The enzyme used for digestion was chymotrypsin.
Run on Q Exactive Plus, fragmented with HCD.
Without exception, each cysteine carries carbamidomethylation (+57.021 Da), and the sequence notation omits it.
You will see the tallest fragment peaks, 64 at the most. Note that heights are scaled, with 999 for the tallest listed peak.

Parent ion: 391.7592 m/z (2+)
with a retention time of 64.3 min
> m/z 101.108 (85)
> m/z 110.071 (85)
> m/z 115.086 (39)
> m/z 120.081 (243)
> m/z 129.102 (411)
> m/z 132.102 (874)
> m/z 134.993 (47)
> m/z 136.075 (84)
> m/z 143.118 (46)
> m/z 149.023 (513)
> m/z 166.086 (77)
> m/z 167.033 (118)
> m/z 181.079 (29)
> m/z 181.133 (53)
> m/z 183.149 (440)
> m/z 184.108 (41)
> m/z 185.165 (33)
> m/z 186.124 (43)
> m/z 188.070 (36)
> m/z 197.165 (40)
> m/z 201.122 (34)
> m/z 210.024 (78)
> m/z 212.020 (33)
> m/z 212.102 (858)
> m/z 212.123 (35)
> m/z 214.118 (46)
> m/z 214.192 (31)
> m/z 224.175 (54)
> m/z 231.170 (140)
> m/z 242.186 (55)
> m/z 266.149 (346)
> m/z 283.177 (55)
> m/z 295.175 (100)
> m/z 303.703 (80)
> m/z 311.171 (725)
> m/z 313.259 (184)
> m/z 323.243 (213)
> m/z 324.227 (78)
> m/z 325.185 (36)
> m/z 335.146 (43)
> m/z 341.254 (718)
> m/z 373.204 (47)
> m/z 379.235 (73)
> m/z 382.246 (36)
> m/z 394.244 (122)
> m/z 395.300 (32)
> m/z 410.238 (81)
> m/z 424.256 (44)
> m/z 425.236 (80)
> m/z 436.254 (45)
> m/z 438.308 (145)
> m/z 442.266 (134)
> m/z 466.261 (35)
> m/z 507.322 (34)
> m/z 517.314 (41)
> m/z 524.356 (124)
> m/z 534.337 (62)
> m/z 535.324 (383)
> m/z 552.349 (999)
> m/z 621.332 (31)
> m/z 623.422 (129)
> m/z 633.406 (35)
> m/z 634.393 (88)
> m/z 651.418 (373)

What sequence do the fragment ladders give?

Charge 2+ and m/z 391.7592 put the neutral mass of the precursor at 781.504 Da.

Start at 19.018 (water plus a proton) and follow the y series from the C-terminus:
y1 132.102: +113.084 = L/I
y2 231.170: +99.068 = V
y4 442.266: +211.096 = a gap (could be N + P, in either order)
Step from the final y ion to the whole peptide (MH+): 340.25 = a gap, not read here

The b series goes from the N-terminus, and its starting value is a proton (1.007):
b2 242.186: +241.179 = a gap (could be K + L/I, in either order)
b3 341.254: +99.068 = V
b4 438.308: +97.054 = P
b5 552.349: +114.041 = N
b6 651.418: +99.069 = V
Delta mass, final b ion to full peptide (MH+ minus water): 113.08 = L/I

These steps get as far as [241.179 Da]VPNVL, leaving the gaps open. L = Leu or Ile.

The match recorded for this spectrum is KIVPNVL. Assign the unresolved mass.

KI weighs 241.179, for the gap of 241.179.
The peptide's calculated mass is 781.506 Da.

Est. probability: 99%
Assigned peaks: 132.10 y1, 231.17 y2, 442.27 y4, 242.19 b2, 341.25 b3, 438.31 b4, 552.35 b5, 651.42 b6, 424.26 y4-H2O, 425.24 y4-NH3, 224.18 b2-H2O, 323.24 b3-H2O, 324.23 b3-NH3, 534.34 b5-H2O, 535.32 b5-NH3, 633.41 b6-H2O, 634.39 b6-NH3, 101.11 a1, 214.19 a2, 313.26 a3, 524.36 a5, 623.42 a6, 184.11 internal-PN-CO, 186.12 internal-NV-CO, 212.10 internal-PN, 214.12 internal-NV, 311.17 internal-VPN, 410.24 internal-VPNV